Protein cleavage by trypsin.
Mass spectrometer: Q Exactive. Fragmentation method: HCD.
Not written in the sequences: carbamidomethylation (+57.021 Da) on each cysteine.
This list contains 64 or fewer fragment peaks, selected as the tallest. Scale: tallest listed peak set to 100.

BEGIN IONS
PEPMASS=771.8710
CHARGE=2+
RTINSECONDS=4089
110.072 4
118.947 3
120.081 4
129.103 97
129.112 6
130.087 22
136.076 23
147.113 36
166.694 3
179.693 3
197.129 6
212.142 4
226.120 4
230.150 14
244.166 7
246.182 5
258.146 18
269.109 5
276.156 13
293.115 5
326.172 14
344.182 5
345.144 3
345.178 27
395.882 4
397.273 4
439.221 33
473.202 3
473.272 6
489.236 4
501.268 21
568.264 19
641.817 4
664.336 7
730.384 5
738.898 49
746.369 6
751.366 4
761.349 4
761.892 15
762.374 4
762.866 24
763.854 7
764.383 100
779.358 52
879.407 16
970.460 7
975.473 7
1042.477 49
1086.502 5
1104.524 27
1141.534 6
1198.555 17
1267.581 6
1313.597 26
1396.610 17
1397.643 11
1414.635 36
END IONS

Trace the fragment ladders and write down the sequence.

Since the precursor at m/z 771.8710 has charge 2+, its neutral mass is 1541.727 Da.

y ladder, starting at 19.018 for water plus a proton, read from the C-terminus:
y1 147.113: +128.095 = K
y2 276.156: +129.043 = E
y3 439.221: +163.065 = Y
y4 568.264: +129.043 = E
y6 764.383: +196.119 = perhaps P + V (order unknown)
y7 879.407: +115.024 = D
y8 1042.477: +163.070 = Y
y9 1141.534: +99.057 = V
y10 1198.555: +57.021 = G
y11 1313.597: +115.042 = D
y12 1414.635: +101.038 = T
Last y -> MH+ (whole peptide): 128.10 = K

Reading from the N-terminal end, the b series starts at a proton (1.007):
b2 230.150: +229.143 = perhaps K + T (order unknown)
b3 345.178: +115.028 = D
b(n) 501.268: +156.090 = perhaps R, or G + V (order unknown)
b(n) 664.336: +163.068 = Y
b(n) 779.358: +115.022 = D
b(n) 975.473: +196.115 = perhaps P + V (order unknown)
b(n) 1104.524: +129.051 = E
b(n) 1267.581: +163.057 = Y
b(n) 1396.610: +129.029 = E
Beyond the last b ion, up to the whole peptide (MH+, less water): 128.11 = K

Putting the steps together: KTDGVYD<196.115>EYEK. This is not a full sequence.

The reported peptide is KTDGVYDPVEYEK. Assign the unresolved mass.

196.115 Da is PV, whose residues add up to 196.121.
The whole peptide comes to 1541.725 Da, against 1541.727 measured.

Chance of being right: 0.99
Ion assignments: 764.383 y6; 129.103 y1-H2O; 779.358 b7; 1042.477 y8; 147.113 y1; 1414.635 y12; 439.221 y3; 345.178 b3; 1104.524 b10; 1313.597 y11; 762.866 p-H2O++; 136.076 imm. Y; 130.087 y1-NH3; 501.268 b5; 568.264 y4; 258.146 y2-H2O; 1396.610 b12; 1198.555 y10; 879.407 y7; 326.172 int PVE; 230.150 b2; 276.156 y2; 664.336 b6; 975.473 b9; 1267.581 b11; 1141.534 y9; 473.272 a5; 197.129 int PV; 746.369 y6-H2O; 293.115 int EY; 1086.502 b10-H2O; 761.349 b7-H2O; 489.236 int PVEY; 751.366 a7; 212.142 b2-H2O